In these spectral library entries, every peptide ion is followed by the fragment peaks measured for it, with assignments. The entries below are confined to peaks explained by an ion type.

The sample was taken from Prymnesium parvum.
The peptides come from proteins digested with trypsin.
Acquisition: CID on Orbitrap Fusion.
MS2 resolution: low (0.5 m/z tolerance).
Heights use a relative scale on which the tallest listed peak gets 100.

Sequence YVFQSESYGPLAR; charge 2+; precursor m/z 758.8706
513.34 | 100 "y(5)" / 979.52 | 65 "y(9)" / 627.75 | 54 "y(11)^2+" / 763.44 | 37 "y(7)" / 749.89 | 35 "precursor-18^2+" / 980.53 | 35 "y(9) 13C" / 456.17 | 31 "y(4)" / 1254.64 | 30 "y(11)" / 676.42 | 24 "y(6)" / 1107.63 | 23 "y(10)" /
892.45 | 20 "y(8)" / 736.35 | 19 "b(6)-18" / 1061.40 | 19 "b(9)" / 1004.35 | 17 "b(8)" / 764.39 | 16 "y(7) 13C" / 597.27 | 16 "a(5)" / 987.39 | 15 "b(8)-17" / 514.27 | 13 "y(5) 13C" / 1255.51 | 13 "y(11) 13C" / 263.11 | 12 "b(2)" /
893.33 | 12 "y(8) 13C" / 1271.70 | 11 "b(11)" / 235.29 | 10 "a(2)" / 625.24 | 9 "b(5)" / 538.27 | 9 "b(4)" / 841.34 | 8 "b(7)" / 246.06 | 8 "y(2)" / 1062.42 | 8 "b(9) 13C" / 1043.47 | 8 "b(9)-18" / 1108.44 | 7 "y(10) 13C" /
824.34 | 7 "b(7)-17" / 1005.44 | 7 "b(8) 13C" / 726.36 | 6 "a(6)" / 607.31 | 6 "b(5)-18" / 410.21 | 6 "b(3)" / 986.50 | 6 "b(8)-18"
Probability correct: 99%